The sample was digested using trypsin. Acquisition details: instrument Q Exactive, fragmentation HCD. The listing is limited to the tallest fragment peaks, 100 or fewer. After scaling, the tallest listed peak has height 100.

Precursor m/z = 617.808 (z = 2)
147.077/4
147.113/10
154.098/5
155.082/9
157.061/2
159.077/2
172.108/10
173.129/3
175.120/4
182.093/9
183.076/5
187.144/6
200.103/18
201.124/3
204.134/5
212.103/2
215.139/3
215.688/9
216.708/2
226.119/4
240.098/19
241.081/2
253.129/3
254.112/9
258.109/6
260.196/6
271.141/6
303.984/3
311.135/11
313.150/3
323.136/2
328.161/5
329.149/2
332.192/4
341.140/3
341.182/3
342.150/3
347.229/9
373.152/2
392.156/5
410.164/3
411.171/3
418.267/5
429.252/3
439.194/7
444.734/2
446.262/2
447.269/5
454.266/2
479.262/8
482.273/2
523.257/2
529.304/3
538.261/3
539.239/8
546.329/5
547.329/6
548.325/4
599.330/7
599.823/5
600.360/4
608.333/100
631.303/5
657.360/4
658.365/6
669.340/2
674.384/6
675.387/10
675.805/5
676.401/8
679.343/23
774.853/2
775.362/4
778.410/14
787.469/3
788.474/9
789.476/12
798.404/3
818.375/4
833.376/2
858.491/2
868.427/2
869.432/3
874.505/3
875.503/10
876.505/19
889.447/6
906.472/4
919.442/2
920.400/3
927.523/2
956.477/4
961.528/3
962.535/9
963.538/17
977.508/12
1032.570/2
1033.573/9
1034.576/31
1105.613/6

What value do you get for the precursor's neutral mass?
Take the m/z, subtract 1.00728, multiply what remains by 2, and you get 1233.601 Da.

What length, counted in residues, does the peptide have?
11 residues long.

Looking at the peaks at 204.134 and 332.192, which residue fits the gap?
Subtraction gives 128.058, which matches the residue mass of glutamine (Q) (128.059).

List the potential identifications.
EQAQVAEFQGK
Estimated confidence: high

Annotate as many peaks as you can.
147.113	y1
204.134	y2
240.098	b2-H2O
241.081	b2-NH3
258.109	b2
311.135	b3-H2O
328.161	internal QAQ
329.149	b3
332.192	y3
439.194	b4-H2O
444.734	y8-H2O^2
479.262	y4
538.261	b5-H2O
679.343	y6
778.410	y7
889.447	y8-NH3
906.472	y8
977.508	y9
Looks chimeric with: QAASSLQQASLK (2+, m/z 616.33): b2 200.103, y2 260.196, b3 271.141, y3 347.229, y4 418.267, y5 546.329, y6 674.384, y7 787.469, y8 874.505, y9 961.528, y10 1032.570